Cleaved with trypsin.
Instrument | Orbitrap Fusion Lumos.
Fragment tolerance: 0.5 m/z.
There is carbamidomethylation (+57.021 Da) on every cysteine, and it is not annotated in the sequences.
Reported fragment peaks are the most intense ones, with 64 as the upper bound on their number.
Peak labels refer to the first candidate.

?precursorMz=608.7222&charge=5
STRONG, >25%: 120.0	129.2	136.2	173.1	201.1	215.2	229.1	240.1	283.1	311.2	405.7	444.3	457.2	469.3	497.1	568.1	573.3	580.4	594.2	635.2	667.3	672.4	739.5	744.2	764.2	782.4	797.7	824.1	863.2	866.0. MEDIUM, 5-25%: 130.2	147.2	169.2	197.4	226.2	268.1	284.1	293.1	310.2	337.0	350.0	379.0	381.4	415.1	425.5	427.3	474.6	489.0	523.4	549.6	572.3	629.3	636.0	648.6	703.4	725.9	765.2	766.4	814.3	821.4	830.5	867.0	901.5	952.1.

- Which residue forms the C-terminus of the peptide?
  K, that is, lysine.

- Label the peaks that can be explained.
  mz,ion
147.2,y1
310.2,y2
457.2,y3
229.1,y3^2
594.2,y4
764.2,y6
580.4,y10^2
830.5,y14^2
866.0,y15^2
901.5,y16^2
952.1,y17^2
635.2,y17^3
739.5,y20^3
311.2,b2
497.1,b4
824.1,b7
129.2,y1-H2O
283.1,a2
293.1,b2-H2O or y2-NH3
120.0,immonium F
136.2,immonium Y

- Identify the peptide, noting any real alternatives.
  1. FYEGVVELSLTAAEKKDPQGLGLHFYK	99%

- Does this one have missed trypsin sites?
  2 altogether: after K15 and K16.